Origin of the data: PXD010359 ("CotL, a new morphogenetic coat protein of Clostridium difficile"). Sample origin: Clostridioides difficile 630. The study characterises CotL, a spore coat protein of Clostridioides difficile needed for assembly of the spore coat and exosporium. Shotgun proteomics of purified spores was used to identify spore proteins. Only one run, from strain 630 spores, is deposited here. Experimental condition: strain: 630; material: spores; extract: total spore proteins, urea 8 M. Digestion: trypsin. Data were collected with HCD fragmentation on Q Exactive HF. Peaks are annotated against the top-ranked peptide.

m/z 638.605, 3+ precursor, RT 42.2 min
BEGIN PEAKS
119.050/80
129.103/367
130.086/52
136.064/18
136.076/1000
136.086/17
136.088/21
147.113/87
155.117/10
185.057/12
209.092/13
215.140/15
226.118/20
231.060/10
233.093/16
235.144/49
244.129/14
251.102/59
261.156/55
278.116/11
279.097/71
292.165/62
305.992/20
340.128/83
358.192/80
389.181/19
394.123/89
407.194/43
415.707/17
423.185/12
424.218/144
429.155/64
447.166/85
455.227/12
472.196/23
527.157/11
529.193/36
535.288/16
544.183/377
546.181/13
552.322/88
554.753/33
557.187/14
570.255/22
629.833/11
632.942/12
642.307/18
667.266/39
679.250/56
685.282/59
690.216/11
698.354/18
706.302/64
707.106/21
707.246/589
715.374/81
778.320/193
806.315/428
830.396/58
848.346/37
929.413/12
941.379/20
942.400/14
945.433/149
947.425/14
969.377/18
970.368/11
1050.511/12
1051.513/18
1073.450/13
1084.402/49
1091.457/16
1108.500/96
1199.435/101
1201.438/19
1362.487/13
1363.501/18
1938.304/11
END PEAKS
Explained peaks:
147.113,y1+ +K
261.156,y2+ +N
424.218,y3+ +Y
552.322,y4+ +K
715.374,y5+ +Y
358.192,y5++
830.396,y6+ +D
415.707,y6++
945.433,y7+ +D
1108.500,y8+ +Y
554.753,y8++
429.155,b3+ +C(+39.99)ER
544.183,b4+ +D
707.246,b5+ +Y
806.315,b6+ +V
969.377,b7+ +Y
1084.402,b8+ +D
1199.435,b9+ +D
1362.487,b10+ +Y
129.103,y1-H2O+
130.086,y1-NH3+
244.129,y2-NH3+
407.194,y3-NH3+
535.288,y4-NH3+
698.354,y5-NH3+
1091.457,y8-NH3+
527.157,b4-NH3+
690.216,b5-NH3+
679.250,a5+
778.320,a6+
941.379,a7+
231.060,DD internal
251.102,DY-CO internal
278.116,YN internal
279.097,DY internal
292.165,YK internal
394.123,YDD internal
455.227,YKY internal
557.187,YDDY internal
570.255,DYKY internal
136.076,Y immonium
1363.501,b10+ M+1
Ranking:
1. C(+39.99)ERDYVYDDYKYNK | fair
Measured neutral mass: 1912.793 Da